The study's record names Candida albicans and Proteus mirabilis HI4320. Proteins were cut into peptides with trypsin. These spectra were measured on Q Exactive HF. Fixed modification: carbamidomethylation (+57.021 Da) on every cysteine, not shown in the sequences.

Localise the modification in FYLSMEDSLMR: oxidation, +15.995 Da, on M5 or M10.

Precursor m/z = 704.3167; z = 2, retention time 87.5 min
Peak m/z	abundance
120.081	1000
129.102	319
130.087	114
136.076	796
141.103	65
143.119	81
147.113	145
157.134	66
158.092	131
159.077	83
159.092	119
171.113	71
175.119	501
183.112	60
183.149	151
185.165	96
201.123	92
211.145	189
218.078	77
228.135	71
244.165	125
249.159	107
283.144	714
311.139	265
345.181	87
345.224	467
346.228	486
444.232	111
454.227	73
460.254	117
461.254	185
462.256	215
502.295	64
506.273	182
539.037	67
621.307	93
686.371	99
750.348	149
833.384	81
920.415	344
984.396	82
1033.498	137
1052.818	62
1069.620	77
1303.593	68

ion(s): y4 at 506.273, y5 at 621.307 and y6 at 750.348 | fits: M5 | does not fit: M10. The answer is M5, corresponding to FYLSM(+15.99)EDSLMR.

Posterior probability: 0.99
Fragment assignments: 120.081 Imm-F; 136.076 Imm-Y; 158.092 y1-NH3; 175.119 y1; 183.112 int LS-H2O; 201.123 int LS; 283.144 a2; 311.139 b2; 506.273 y4; 621.307 y5; 750.348 y6; 833.384 y7-CH4SO; 920.415 y8-CH4SO; 984.396 y8; 1033.498 y9-CH4SO